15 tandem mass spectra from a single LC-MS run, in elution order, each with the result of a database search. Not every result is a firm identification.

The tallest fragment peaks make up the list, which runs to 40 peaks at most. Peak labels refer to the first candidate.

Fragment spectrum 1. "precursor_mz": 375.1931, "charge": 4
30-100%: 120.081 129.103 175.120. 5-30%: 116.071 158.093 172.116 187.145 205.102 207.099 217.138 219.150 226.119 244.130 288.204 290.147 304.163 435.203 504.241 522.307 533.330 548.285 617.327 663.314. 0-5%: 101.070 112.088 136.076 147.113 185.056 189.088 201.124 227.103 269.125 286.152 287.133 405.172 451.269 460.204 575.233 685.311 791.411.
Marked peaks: {"y1 +R": 175.12, "y2 +E": 304.16, "y3 +M": 435.20, "y4 +I": 548.29, "y5 +D": 663.31, "y6 +K": 791.41, "y8++ +TD": 504.24, "y1-NH3": 158.09, "y2-H2O": 286.15, "y2-NH3": 287.13, "a2": 219.15, "internal KD": 244.13, "internal KDTD": 460.20, "R-NH3 immonium": 112.09, "F immonium": 120.08}
Interpretation: FVKDTDKDIMER at M+1 [99%]
Residues the ladder does not order: F1-D4, T5-D6

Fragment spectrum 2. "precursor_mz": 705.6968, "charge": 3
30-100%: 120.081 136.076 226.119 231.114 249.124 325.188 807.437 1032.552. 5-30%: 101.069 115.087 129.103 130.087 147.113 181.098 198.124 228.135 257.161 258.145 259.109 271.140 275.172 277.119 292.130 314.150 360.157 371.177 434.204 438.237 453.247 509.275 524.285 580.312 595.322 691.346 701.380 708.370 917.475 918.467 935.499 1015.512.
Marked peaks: {"y1 +K": 147.11, "y6": 701.38, "y1-H2O": 129.10, "y1-NH3": 130.09, "b2-H2O": 226.12, "b3-H2O": 325.19}
Interpretation: DKVETPQESSQALPEIQSK at M+1 [40%] or DKVETPQESSQALPEISQK at M+1 [15%] or IM[Oxidation]SEHIHSRTGIDIHPGAK [5%]

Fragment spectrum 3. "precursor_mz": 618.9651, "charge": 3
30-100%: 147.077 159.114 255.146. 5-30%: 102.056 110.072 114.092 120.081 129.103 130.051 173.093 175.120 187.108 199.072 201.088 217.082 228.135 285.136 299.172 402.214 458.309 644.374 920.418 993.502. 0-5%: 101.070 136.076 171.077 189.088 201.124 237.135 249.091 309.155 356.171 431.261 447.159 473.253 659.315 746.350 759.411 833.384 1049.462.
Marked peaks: {"y1 +R": 175.12, "y4 +VAI": 458.31, "y6 +AD": 644.37, "y9 +SFD": 993.50, "b2 +AE": 201.09, "a2": 173.09, "E immonium": 102.06, "F immonium": 120.08}
Interpretation: AETDTESKSFDADVAIR [90%]
Residues the ladder does not order: A1-E2, T3-K8, S9-D11, A12-D13, V14-I16

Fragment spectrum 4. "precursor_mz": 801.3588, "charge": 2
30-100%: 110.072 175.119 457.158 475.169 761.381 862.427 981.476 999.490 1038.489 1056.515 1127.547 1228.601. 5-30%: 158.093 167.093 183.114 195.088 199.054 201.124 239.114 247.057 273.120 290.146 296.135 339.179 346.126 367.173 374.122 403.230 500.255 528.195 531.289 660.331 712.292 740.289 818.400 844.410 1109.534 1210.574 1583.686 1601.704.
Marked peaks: {"y1 +R": 175.12, "y2 +D": 290.15, "y3 +L": 403.23, "y4 +Q": 531.29, "y5 +E": 660.33, "y6 +T": 761.38, "y7 +T": 862.43, "y8 +H": 999.49, "y9 +G": 1056.52, "y10 +A": 1127.55, "y11 +T": 1228.60, "b3 +C[Pyro-carbamidomethyl]MV": 374.12, "b4 +T": 475.17, "b7 +AGH": 740.29, "y1-NH3": 158.09, "y2-NH3": 273.12, "y7-H2O": 844.41, "y8-H2O": 981.48, "y9-H2O": 1038.49, "y10-H2O": 1109.53, "y11-H2O": 1210.57, "b4-H2O": 457.16, "b5-H2O": 528.20, "a2": 247.06, "a3": 346.13, "a7": 712.29, "precursor": 1601.70, "internal GH-CO": 167.09, "internal VT-H2O": 183.11, "internal GH": 195.09, "internal VT": 201.12, "internal HT": 239.11, "internal GHT": 296.14, "internal TAGH": 367.17, "H immonium": 110.07}
Interpretation: C[Pyro-carbamidomethyl]MVTAGHTTEQLDR [70%]

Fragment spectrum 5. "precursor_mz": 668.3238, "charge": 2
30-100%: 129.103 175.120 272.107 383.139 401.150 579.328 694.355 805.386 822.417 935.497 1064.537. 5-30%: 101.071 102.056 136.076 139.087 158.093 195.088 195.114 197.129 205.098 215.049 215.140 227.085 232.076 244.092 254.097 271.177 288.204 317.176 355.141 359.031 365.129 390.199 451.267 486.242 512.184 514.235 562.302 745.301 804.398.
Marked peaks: {"y1 +R": 175.12, "y2 +L": 288.20, "y3 +Y": 451.27, "y4 +Q": 579.33, "y5 +D": 694.36, "y6 +Q": 822.42, "y7 +L": 935.50, "y8 +E": 1064.54, "b2 +C[Pyro-carbamidomethyl]K": 272.11, "b3 +E": 401.15, "b4 +L": 514.24, "y1-NH3": 158.09, "y2-NH3": 271.18, "y4-NH3": 562.30, "y6-H2O": 804.40, "y6-NH3": 805.39, "b2-H2O": 254.10, "b3-H2O": 383.14, "a4": 486.24, "internal QD": 244.09, "Q immonium": 101.07, "E immonium": 102.06, "Y immonium": 136.08}
Interpretation: C[Pyro-carbamidomethyl]KELQDQYLR [75%]

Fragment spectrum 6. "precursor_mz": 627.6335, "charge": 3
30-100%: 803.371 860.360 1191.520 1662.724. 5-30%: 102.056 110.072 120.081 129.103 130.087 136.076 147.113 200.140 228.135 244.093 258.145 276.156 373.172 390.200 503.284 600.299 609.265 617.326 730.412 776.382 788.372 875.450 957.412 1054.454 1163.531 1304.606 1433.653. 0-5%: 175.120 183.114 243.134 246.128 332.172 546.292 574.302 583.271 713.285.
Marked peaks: {"y1 +R": 175.12, "y4 +EEI": 546.29, "y6 +TE": 776.38, "y7 +V": 875.45, "a2": 246.13, "E immonium": 102.06}
Interpretation: C[Carbamidomethyl]IVTC[Carbamidomethyl]EELVTEEEIR at M+1 [80%]

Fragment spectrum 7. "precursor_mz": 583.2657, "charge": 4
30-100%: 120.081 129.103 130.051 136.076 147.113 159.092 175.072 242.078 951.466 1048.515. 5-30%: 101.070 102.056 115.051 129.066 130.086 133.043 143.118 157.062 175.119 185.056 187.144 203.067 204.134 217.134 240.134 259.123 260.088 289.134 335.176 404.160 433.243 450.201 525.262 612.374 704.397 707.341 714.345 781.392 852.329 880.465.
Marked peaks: {"y1 +K": 147.11, "y2 +G": 204.13, "y3 +M": 335.18, "y4 +D": 450.20, "y6 +KE": 707.34, "y8 +PF": 951.47, "y9 +P": 1048.52, "b2 +DS": 203.07, "b3 +G": 260.09, "b8": 852.33, "y1-H2O": 129.10, "y1-NH3": 130.09, "b2-H2O": 185.06, "b3-H2O": 242.08, "a2": 175.07, "internal GA-CO": 101.07, "internal GA": 129.07, "internal C[Carbamidomethyl]K": 289.13, "internal DC[Carbamidomethyl]K": 404.16, "internal PPFKED": 714.35, "E immonium": 102.06, "F immonium": 120.08, "C(cam) immonium": 133.04, "W immonium": 159.09}
Interpretation: DSGAVFDC[Carbamidomethyl]KDWPPFKEDMGK at M+1 [99%]
Residues the ladder does not order: D1-S2, A4-C8, K9-W11, P13-F14, K15-E16

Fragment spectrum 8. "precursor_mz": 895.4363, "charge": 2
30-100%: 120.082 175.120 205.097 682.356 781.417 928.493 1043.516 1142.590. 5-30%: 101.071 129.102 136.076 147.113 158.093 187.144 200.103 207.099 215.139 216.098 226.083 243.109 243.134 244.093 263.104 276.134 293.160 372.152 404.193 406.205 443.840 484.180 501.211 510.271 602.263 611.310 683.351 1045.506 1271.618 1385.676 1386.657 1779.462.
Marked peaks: {"y1 +R": 175.12, "y4 +SFT": 510.27, "y5 +T": 611.31, "y6 +A": 682.36, "y7 +V": 781.42, "y8 +F": 928.49, "y9 +D": 1043.52, "y10 +V": 1142.59, "y11 +E": 1271.62, "y12 +N": 1385.68, "b2 +FG": 205.10, "b3 +A": 276.13, "b4 +Q": 404.19, "y1-NH3": 158.09, "y3-NH3": 406.21, "b5-NH3": 501.21, "internal AQ": 200.10, "internal NE-CO": 216.10, "internal NE-H2O": 226.08, "internal QN": 243.11, "internal NE": 244.09, "internal DF": 263.10, "internal QNE": 372.15, "Q immonium": 101.07, "F immonium": 120.08}
Interpretation: FGAQNEVDFVATSFTR at M+1 [99%]
Residues the ladder does not order: F1-G2, S13-T15

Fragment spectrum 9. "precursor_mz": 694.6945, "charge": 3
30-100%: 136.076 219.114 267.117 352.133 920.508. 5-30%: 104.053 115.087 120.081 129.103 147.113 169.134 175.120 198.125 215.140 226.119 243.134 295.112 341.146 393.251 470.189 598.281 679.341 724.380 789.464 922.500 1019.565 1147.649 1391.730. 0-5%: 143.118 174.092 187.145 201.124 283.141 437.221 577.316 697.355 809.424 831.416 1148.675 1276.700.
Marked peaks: {"y1 +R": 175.12, "y5": 577.32, "y6 +F": 724.38, "y8 +PV": 920.51, "y9 +V": 1019.57, "y10 +K": 1147.65, "y11 +E": 1276.70, "y12 +D": 1391.73, "b2 +YM": 295.11, "b3 +G": 352.13, "b12++": 679.34, "a2": 267.12, "internal IT-CO": 187.15, "internal PQ-CO": 198.13, "internal IT": 215.14, "internal PQ": 226.12, "internal PQD": 341.15, "internal PQDE": 470.19, "internal PQDEK": 598.28, "internal PQDEKV": 697.36, "M immonium": 104.05, "F immonium": 120.08, "Y immonium": 136.08}
Interpretation: YMGLPQDEKVPVFGMITR at M+1 [99%]
Residues the ladder does not order: Y1-M2, L4-Q6, P11-V12, G14-T17

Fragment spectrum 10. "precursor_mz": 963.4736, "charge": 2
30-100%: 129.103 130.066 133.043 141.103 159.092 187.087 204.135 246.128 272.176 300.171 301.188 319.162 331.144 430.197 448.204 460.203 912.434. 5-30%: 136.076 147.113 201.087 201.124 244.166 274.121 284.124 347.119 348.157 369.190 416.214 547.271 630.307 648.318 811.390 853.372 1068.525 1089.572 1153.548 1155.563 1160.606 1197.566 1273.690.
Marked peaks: {"y1 +K": 147.11, "y2 +G": 204.14, "y3 +N[Deamidated]": 319.16, "y4 +E": 448.20, "y5 +V": 547.27, "y6 +T": 648.32, "y7 +Y": 811.39, "y8 +T": 912.43, "y10 +GV": 1068.53, "y11 +E": 1197.57, "b2 +LW": 300.17, "b3 +C[Carbamidomethyl]": 460.20, "b5 +LG": 630.31, "y1-H2O": 129.10, "y4-H2O": 430.20, "a2": 272.18, "internal VT": 201.12, "internal C[Carbamidomethyl]L-CO": 246.13, "internal C[Carbamidomethyl]L": 274.12, "internal C[Carbamidomethyl]LG": 331.14, "internal WC[Carbamidomethyl]": 347.12, "C(cam) immonium": 133.04, "Y immonium": 136.08, "W immonium": 159.09}
Interpretation: LWC[Carbamidomethyl]LGVEGVTYTVEN[Deamidated]GK [99%]
Residues the ladder does not order: L1-W2, L4-G5, G8-V9

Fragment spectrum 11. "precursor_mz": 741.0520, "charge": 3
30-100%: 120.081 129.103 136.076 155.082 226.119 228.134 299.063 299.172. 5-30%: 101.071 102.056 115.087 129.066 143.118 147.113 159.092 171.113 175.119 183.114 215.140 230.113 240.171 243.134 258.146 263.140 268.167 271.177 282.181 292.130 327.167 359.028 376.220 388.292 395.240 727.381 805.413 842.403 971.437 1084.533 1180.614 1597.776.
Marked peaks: {"y1 +K": 147.11, "y3 +TQ": 376.22, "y6 +GFF": 727.38, "y7 +N[Deamidated]": 842.40, "y9 +IE": 1084.53, "b2 +LE": 243.13, "y1-H2O": 129.10, "y2-NH3": 258.15, "y5-NH3++": 327.17, "a2": 215.14, "internal IPG": 268.17, "internal AIP": 282.18, "internal LNA": 299.17, "Q immonium": 101.07, "E immonium": 102.06, "F immonium": 120.08}
Interpretation: LESELNAIPGIIEN[Deamidated]GFFTQK [90%]
Residues the ladder does not order: L1-E2, S3-I11, I12-E13, G15-F17, T18-Q19

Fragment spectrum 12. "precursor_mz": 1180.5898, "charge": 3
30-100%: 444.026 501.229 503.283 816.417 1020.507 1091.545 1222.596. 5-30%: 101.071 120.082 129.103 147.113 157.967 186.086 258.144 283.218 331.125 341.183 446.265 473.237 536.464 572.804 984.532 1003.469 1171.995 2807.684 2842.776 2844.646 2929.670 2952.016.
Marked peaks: {"y1 +K": 147.11, "y4 +GLE": 446.27, "y5 +G": 503.28, "y8 +ANQ": 816.42, "y10 +GF": 1020.51, "y11 +A": 1091.55, "y12 +M": 1222.60, "b5": 501.23, "b10": 984.53, "y1-H2O": 129.10, "y2-H2O": 258.14, "y9-H2O++": 473.24, "internal GQ": 186.09, "internal DQS": 331.13, "Q immonium": 101.07, "F immonium": 120.08}
Interpretation: IDQSGIITGVYSN[Deamidated]GVSNEIGQLAMAGFANQGGLEK [45%] or IDQSGIITGVYSNGVSNEIGQLAMAGFANQGGLEK at M+1 [30%] or IDQSGIITGVYSNGVSN[Deamidated]EIGQLAMAGFANQGGLEK [10%]
A deamidated peptide is hard to tell from a heavier isotope of the unmodified one.

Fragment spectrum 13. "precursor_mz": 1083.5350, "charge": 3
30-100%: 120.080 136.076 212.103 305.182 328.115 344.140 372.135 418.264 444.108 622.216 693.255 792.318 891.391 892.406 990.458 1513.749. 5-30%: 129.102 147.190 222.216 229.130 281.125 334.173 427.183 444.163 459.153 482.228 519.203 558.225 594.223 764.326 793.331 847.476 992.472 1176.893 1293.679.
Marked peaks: {"y3 +ASK": 305.18, "y4 +I": 418.26, "y8": 847.48, "y12": 1293.68, "y14 +GY": 1513.75, "b4": 427.18, "b5 +M": 558.23, "b7 +YA": 792.32, "b8 +V": 891.39, "b9 +V": 990.46, "y1-H2O": 129.10, "a7": 764.33, "internal PN": 212.10, "internal PDD": 328.12, "internal YAV": 334.17, "internal PNC[Carbamidomethyl]": 372.14, "internal PDDM": 459.15, "internal PNC[Carbamidomethyl]F": 519.20, "internal PDDMY": 622.22, "internal PDDMYA": 693.26, "F immonium": 120.08, "Y immonium": 136.08}
Interpretation: VPDDMYAVVPNC[Carbamidomethyl]FLLGYVDMTSKDVIASK at M+1 [90%]
Residues the ladder does not order: V1-D4, Y6-A7, P10-L15, G16-Y17, V18-T21, S22-V25, A27-K29

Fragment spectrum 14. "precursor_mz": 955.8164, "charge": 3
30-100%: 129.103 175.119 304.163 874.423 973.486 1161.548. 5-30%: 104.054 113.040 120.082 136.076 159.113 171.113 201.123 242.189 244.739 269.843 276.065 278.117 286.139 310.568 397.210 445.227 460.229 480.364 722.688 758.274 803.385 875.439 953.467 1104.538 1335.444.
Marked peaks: {"y1 +R": 175.12, "y2 +E": 304.16, "y7": 803.39, "y8 +A": 874.42, "y9 +V": 973.49, "y10 +M": 1104.54, "y11 +G": 1161.55, "b2 +IK": 242.19, "internal LG": 171.11, "internal C[Carbamidomethyl]D": 276.07, "internal DLG": 286.14, "M immonium": 104.05, "Y immonium": 136.08}
Interpretation: IKPVYNLC[Carbamidomethyl]DLTSADLGMVAEAIADER at M+1 [90%]
Residues the ladder does not order: I1-K2, P3-L15, E20-D24

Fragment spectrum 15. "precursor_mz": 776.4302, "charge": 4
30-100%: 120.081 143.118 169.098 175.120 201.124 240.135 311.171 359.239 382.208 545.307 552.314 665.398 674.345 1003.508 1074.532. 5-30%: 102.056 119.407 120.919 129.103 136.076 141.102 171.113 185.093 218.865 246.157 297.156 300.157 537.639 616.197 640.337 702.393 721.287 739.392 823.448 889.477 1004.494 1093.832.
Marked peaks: {"y1 +R": 175.12, "y2 +A": 246.16, "y3 +I": 359.24, "y5 +AD": 545.31, "y6 +E": 674.35, "y9 +DIT": 1003.51, "y10 +A": 1074.53, "b2 +GI": 171.11, "b7": 552.31, "b8 +I": 665.40, "a2": 143.12, "internal PA-CO": 141.10, "internal PA": 169.10, "internal PAA": 240.14, "internal GLE": 300.16, "internal PAAA": 311.17, "internal PAAAA": 382.21, "E immonium": 102.06}
Interpretation: GIPAAAAIGIIGGNPDKGLEVLADITEADIAR at M+1 [90%]
Residues the ladder does not order: G1-I2, P3-A7, G9-L22, D24-T26, A28-D29

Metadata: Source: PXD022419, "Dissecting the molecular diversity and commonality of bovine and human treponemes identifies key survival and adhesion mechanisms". Recorded for this sample: material: cell pellet. Digestion was done with trypsin. Instrument used: Q Exactive.